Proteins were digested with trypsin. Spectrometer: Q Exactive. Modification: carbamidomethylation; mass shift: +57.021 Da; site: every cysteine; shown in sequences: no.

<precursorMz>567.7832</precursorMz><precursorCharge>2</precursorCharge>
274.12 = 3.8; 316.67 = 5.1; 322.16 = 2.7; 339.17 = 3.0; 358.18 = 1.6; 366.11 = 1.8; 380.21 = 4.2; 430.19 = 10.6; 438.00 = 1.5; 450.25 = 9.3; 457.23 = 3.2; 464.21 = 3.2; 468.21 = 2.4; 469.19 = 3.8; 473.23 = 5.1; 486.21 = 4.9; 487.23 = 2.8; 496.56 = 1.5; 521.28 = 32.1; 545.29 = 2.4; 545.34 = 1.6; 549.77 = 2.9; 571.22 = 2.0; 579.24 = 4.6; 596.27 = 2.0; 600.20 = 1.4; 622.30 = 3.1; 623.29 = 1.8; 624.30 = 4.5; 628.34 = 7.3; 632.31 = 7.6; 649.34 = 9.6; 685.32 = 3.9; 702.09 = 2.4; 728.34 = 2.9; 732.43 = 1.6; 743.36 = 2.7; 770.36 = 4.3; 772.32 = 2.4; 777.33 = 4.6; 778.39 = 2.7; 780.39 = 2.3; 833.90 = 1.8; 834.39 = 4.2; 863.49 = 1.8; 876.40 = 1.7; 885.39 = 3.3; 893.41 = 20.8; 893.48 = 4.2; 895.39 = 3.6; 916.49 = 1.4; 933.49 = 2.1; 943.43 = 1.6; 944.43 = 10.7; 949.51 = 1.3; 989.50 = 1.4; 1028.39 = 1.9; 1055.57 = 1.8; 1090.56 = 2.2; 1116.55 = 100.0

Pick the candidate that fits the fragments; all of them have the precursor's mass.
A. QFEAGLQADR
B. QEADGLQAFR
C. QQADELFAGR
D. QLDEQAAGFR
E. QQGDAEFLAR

Select D (QLDEQAAGFR).

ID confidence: 99%
Interpreted peaks:
450.25	y4+
521.28	y5+
649.34	y6+
778.39	y7+
893.41	y8+
486.21	b4+
685.32	b6+
632.31	y6-NH3+
876.40	y8-NH3+
468.21	b4-H2O+
469.19	b4-NH3+
596.27	b5-H2O+
943.43	b9-NH3+